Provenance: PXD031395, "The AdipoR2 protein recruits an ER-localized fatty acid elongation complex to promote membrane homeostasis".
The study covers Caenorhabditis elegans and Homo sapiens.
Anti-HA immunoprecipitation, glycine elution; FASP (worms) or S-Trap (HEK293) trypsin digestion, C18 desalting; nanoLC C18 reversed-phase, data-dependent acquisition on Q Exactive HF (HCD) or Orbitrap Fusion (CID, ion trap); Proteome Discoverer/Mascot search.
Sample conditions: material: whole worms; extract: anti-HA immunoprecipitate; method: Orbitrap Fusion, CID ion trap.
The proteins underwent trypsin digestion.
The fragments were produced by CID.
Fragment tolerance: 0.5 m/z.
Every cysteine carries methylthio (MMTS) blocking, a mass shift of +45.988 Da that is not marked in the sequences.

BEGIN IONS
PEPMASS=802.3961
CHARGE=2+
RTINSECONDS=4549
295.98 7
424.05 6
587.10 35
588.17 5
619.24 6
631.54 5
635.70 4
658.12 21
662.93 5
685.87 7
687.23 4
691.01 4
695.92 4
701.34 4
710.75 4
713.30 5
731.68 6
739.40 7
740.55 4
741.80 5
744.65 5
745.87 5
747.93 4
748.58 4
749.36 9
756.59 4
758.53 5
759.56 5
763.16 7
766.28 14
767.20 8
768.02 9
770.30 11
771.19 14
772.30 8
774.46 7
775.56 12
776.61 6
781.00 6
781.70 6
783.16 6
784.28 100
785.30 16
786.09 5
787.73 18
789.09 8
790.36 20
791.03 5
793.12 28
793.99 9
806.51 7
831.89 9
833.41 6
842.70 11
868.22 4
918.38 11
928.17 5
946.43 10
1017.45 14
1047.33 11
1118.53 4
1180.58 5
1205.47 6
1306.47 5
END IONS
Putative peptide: IALTSAEFLAYQCK
Match confidence: high
Lower-ranked matches: none close
PTMs: only the fixed ones
Elemental formula: C72H114N16O21S2
Theoretical neutral mass: 1602.7786 Da
Share of listed intensity explained: 32%
Order not shown by the fragments: A2-L3, C13-K14
Peak labels: 295.98 y2; 424.05 y3; 587.10 y4; 588.17 y4 13C; 658.12 y5; 745.87 y13++; 771.19 y6; 772.30 y6 13C; 793.12 prec-H2O++; 833.41 b8; 918.38 y7; 946.43 b9; 1017.45 b10; 1047.33 y8; 1118.53 y9; 1180.58 b11; 1205.47 y10; 1306.47 y11